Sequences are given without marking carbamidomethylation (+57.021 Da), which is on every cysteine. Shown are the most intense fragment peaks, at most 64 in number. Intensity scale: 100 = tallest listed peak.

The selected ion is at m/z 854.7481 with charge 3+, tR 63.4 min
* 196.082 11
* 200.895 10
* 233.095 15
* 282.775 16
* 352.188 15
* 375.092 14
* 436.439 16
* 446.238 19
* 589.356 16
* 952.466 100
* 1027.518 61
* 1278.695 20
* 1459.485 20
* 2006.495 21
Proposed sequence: SFVHESLLNMFSAFPSNAHPMAK, probability 0.60
Peaks accounted for:
446.238,y4
952.466,y9
1027.518,b9

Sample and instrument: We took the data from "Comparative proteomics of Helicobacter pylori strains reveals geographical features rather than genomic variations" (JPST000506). The sample: organism: Helicobacter pylori. For digestion, trypsin was used.